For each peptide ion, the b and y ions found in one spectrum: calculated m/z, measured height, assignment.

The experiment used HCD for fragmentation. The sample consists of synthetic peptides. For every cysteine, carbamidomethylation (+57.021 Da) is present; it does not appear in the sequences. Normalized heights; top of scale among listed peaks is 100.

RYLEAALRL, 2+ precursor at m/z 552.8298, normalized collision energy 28
- [132.102, 6] "y1"
- [288.203, 4] "y2"
- [320.172, 4] "b2"
- [352.690, 5] "b6^2"
- [409.232, 3] "b7^2"
- [433.256, 4] "b3"
- [472.324, 3] "y4"
- [487.283, 100] "b8^2"
- [543.361, 45] "y5"
- [562.298, 43] "b4"
- [633.336, 16] "b5"
- [672.404, 12] "y6"
- [704.373, 48] "b6"
- [785.488, 13] "y7"
- [817.457, 33] "b7"
- [948.551, 39] "y8"

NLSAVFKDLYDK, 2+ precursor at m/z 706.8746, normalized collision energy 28
- [147.113, 24] "y1"
- [228.134, 91] "b2"
- [262.140, 32] "y2"
- [315.166, 18] "b3"
- [386.203, 19] "b4"
- [391.208, 1] "y6^2"
- [425.203, 15] "y3"
- [464.742, 2] "y7^2"
- [485.272, 15] "b5"
- [514.277, 7] "y8^2"
- [538.287, 25] "y4"
- [549.795, 13] "y9^2"
- [593.311, 92] "y10^2"
- [632.340, 5] "b6"
- [649.853, 31] "y11^2"
- [653.314, 20] "y5"
- [760.435, 2] "b7"
- [781.409, 22] "y6"
- [875.462, 17] "b8"
- [928.477, 65] "y7"
- [988.546, 8] "b9"
- [1027.546, 37] "y8"
- [1098.583, 41] "y9"
- [1151.609, 7] "b10"
- [1185.615, 100] "y10"
- [1266.636, 11] "b11"
- [1298.699, 1] "y11"

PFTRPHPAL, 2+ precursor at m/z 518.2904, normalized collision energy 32
- [132.102, 2] "y1"
- [203.139, 5] "y2"
- [245.128, 4] "b2"
- [300.192, 38] "y3"
- [368.698, 17] "b6^2"
- [417.224, 16] "b7^2"
- [452.743, 20] "b8^2"
- [469.764, 1] "y8^2"
- [502.277, 10] "b4"
- [534.303, 2] "y5"
- [599.330, 3] "b5"
- [690.405, 2] "y6"
- [736.389, 100] "b6"
- [791.452, 21] "y7"
- [904.479, 1] "b8"
- [938.521, 20] "y8"

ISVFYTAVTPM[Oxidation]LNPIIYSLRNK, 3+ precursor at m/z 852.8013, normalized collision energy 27
- [201.123, 18] "b2"
- [261.156, 3] "y2"
- [300.192, 17] "b3"
- [417.257, 3] "y3"
- [447.260, 11] "b4"
- [447.264, 11] "y7^2"
- [552.332, 6] "y9^2"
- [609.354, 3] "y10^2"
- [610.324, 5] "b5"
- [617.373, 8] "y5"
- [711.371, 2] "b6"
- [739.413, 2] "y12^2"
- [780.436, 20] "y6"
- [782.408, 5] "b7"
- [787.940, 100] "y13^2"
- [838.464, 74] "y14^2"
- [887.998, 44] "y15^2"
- [893.520, 9] "y7"
- [923.516, 43] "y16^2"
- [974.040, 68] "y17^2"
- [982.524, 3] "b9"
- [1055.572, 45] "y18^2"
- [1103.657, 25] "y9"
- [1129.106, 26] "y19^2"
- [1178.640, 4] "y20^2"
- [1217.700, 10] "y10"
- [1222.156, 6] "y21^2"
- [1330.784, 2] "y11"
- [1574.872, 11] "y13"
- [1675.920, 3] "y14"

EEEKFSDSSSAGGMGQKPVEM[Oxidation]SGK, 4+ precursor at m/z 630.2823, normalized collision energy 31
- [147.113, 3] "y1"
- [204.134, 5] "y2"
- [259.092, 3] "b2"
- [291.166, 6] "y3"
- [382.186, 4] "y7^2"
- [438.202, 3] "y4"
- [446.234, 3] "y8^2"
- [464.892, 2] "y14^3"
- [510.263, 1] "y9^2"
- [538.774, 17] "y10^2"
- [563.730, 1] "b10^2"
- [567.244, 8] "y5"
- [604.294, 9] "y11^2"
- [632.805, 19] "y12^2"
- [661.316, 100] "y13^2"
- [666.313, 3] "y6"
- [694.309, 1] "b20^3"
- [696.834, 48] "y14^2"
- [710.998, 2] "y21^3"
- [740.350, 40] "y15^2"
- [750.330, 2] "b6"
- [754.012, 2] "y22^3"
- [763.365, 34] "y7"
- [783.866, 10] "y16^2"
- [827.382, 5] "y17^2"
- [865.357, 4] "b7"
- [891.460, 5] "y8"
- [952.389, 2] "b8"
- [1076.541, 3] "y10"

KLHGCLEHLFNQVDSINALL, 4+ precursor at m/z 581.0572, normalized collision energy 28
- [132.102, 55] "y1"
- [242.186, 1] "b2"
- [245.186, 18] "y2"
- [379.245, 2] "b3"
- [430.266, 2] "y4"
- [450.564, 10] "b11^3"
- [488.245, 6] "b8^2"
- [493.250, 27] "b12^3"
- [526.273, 9] "b13^3"
- [544.787, 8] "b9^2"
- [564.616, 17] "b14^3"
- [593.626, 28] "b15^3"
- [596.297, 6] "b5"
- [618.321, 10] "b10^2"
- [669.335, 12] "b17^3"
- [675.343, 34] "b11^2"
- [693.014, 80] "b18^3"
- [694.014, 10] "y18^3"
- [739.372, 100] "b12^2"
- [745.409, 3] "y7"
- [788.906, 26] "b13^2"
- [838.424, 4] "b7"
- [846.420, 26] "b14^2"
- [889.936, 46] "b15^2"
- [946.478, 20] "b16^2"
- [975.483, 2] "b8"
- [1003.499, 22] "b17^2"
- [1039.018, 21] "b18^2"
- [1040.518, 2] "y18^2"

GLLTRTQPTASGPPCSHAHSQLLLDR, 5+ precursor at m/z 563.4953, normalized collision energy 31
- [171.113, 51] "b2"
- [175.119, 22] "y1"
- [258.661, 2] "y4^2"
- [284.197, 8] "b3"
- [290.146, 4] "y2"
- [385.245, 1] "b4"
- [385.730, 9] "b7^2"
- [403.230, 25] "y3"
- [434.256, 3] "b8^2"
- [484.780, 5] "b9^2"
- [491.277, 4] "y8^2"
- [511.925, 7] "y13^3"
- [516.314, 21] "y4"
- [526.796, 5] "y9^2"
- [541.346, 6] "b5"
- [544.275, 100] "y14^3"
- [563.283, 98] "y15^3"
- [592.293, 30] "y16^3"
- [595.325, 7] "y10^2"
- [615.972, 16] "y17^3"
- [638.841, 12] "y11^2"
- [642.393, 4] "b6"
- [649.655, 2] "y18^3"
- [682.006, 21] "y19^3"
- [718.857, 17] "y12^2"
- [757.457, 4] "y6"
- [758.375, 6] "y21^3"
- [767.383, 91] "y13^2"
- [770.452, 40] "b7"
- [815.910, 56] "y14^2"
- [844.420, 32] "y15^2"
- [887.936, 45] "y16^2"
- [923.455, 29] "y17^2"
- [973.979, 8] "y18^2"
- [981.548, 8] "y8"
- [1052.585, 4] "y9"
- [1276.676, 2] "y11"
- [1533.759, 2] "y13"

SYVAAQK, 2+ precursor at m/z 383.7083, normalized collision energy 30
- [147.113, 13] "y1"
- [251.103, 45] "b2"
- [258.661, 1] "y5^2"
- [275.171, 21] "y2"
- [346.208, 35] "y3"
- [350.171, 3] "b3"
- [417.246, 70] "y4"
- [421.208, 1] "b4"
- [516.314, 100] "y5"
- [679.377, 5] "y6"

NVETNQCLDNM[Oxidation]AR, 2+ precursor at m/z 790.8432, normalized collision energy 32
- [175.119, 15] "y1"
- [214.119, 100] "b2"
- [246.156, 18] "y2"
- [343.161, 46] "b3"
- [393.191, 11] "y3"
- [444.209, 10] "b4"
- [448.192, 2] "y7^2"
- [507.234, 42] "y4"
- [512.221, 4] "y8^2"
- [558.252, 28] "b5"
- [569.242, 5] "y9^2"
- [619.766, 2] "y10^2"
- [622.261, 62] "y5"
- [684.288, 1] "y11^2"
- [686.310, 6] "b6"
- [735.345, 44] "y6"
- [846.341, 2] "b7"
- [895.376, 67] "y7"
- [959.425, 23] "b8"
- [1023.435, 26] "y8"
- [1137.478, 31] "y9"
- [1238.525, 37] "y10"
- [1367.568, 30] "y11"

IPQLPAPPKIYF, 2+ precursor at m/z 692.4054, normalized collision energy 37
- [166.086, 7] "y1"
- [211.144, 16] "b2"
- [329.150, 17] "y2"
- [339.203, 100] "b3"
- [382.721, 4] "y6^2"
- [442.234, 1] "y3"
- [452.287, 21] "b4"
- [466.766, 1] "y8^2"
- [471.792, 3] "b9^2"
- [523.308, 1] "y9^2"
- [549.340, 1] "b5"
- [570.329, 2] "y4"
- [620.377, 19] "b6"
- [635.863, 1] "y11^2"
- [667.381, 8] "y5"
- [764.434, 87] "y6"
- [835.471, 3] "y7"
- [932.524, 13] "y8"
- [942.577, 3] "b9"
- [1045.608, 4] "y9"
- [1055.661, 1] "b10"
- [1173.667, 1] "y10"
- [1270.719, 1] "y11"

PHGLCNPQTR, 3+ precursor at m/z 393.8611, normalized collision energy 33
- [175.119, 32] "y1"
- [235.119, 46] "b2"
- [251.143, 57] "y4^2"
- [276.167, 29] "y2"
- [292.140, 25] "b3"
- [404.225, 41] "y3"
- [405.224, 32] "b4"
- [501.278, 100] "y4"
- [565.255, 11] "b5"
- [615.321, 9] "y5"
- [679.298, 10] "b6"

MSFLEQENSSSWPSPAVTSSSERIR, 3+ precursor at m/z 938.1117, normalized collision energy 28
- [175.119, 9] "y1"
- [219.080, 7] "b2"
- [366.148, 35] "b3"
- [417.725, 6] "y7^2"
- [444.304, 3] "y3"
- [468.249, 24] "y8^2"
- [479.232, 10] "b4"
- [517.783, 8] "y9^2"
- [553.302, 4] "y10^2"
- [601.828, 31] "y11^2"
- [608.275, 6] "b5"
- [645.344, 12] "y12^2"
- [693.870, 92] "y13^2"
- [736.333, 6] "b6"
- [786.910, 28] "y14^2"
- [830.426, 33] "y15^2"
- [865.376, 3] "b7"
- [873.942, 54] "y16^2"
- [917.458, 48] "y17^2"
- [974.480, 89] "y18^2"
- [1039.001, 78] "y19^2"
- [1066.451, 3] "b9"
- [1103.030, 91] "y20^2"
- [1167.552, 100] "y21^2"
- [1224.094, 33] "y22^2"
- [1297.628, 14] "y23^2"
- [1341.144, 12] "y24^2"

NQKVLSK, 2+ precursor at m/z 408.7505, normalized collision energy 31
- [147.113, 41] "y1"
- [234.145, 60] "y2"
- [243.109, 31] "b2"
- [287.700, 6] "y5^2"
- [347.229, 42] "y3"
- [351.729, 13] "y6^2"
- [371.204, 7] "b3"
- [446.297, 50] "y4"
- [470.272, 20] "b4"
- [574.392, 100] "y5"
- [583.356, 10] "b5"
- [670.388, 5] "b6"
- [702.451, 21] "y6"

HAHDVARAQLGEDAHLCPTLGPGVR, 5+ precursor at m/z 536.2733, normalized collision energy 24
- [175.119, 4] "y1"
- [209.103, 12] "b2"
- [214.634, 51] "y4^2"
- [231.098, 7] "b4^2"
- [243.145, 37] "y5^2"
- [280.632, 3] "b5^2"
- [331.209, 17] "y3"
- [386.204, 5] "b11^3"
- [398.737, 12] "y8^2"
- [428.262, 59] "y4"
- [467.560, 14] "b13^3"
- [478.753, 4] "y9^2"
- [485.283, 100] "y5"
- [493.749, 9] "b9^2"
- [550.291, 7] "b10^2"
- [574.620, 8] "b16^3"
- [578.802, 5] "b11^2"
- [598.367, 27] "y6"
- [607.309, 4] "y17^3"
- [627.964, 74] "b17^3"
- [639.343, 11] "y12^2"
- [643.323, 7] "b12^2"
- [693.997, 94] "b19^3"
- [700.837, 9] "b13^2"
- [706.701, 10] "y20^3"
- [731.692, 9] "b20^3"
- [736.355, 11] "b14^2"
- [750.699, 23] "b21^3"
- [796.468, 25] "y8"
- [861.427, 4] "b16^2"
- [956.498, 6] "y9"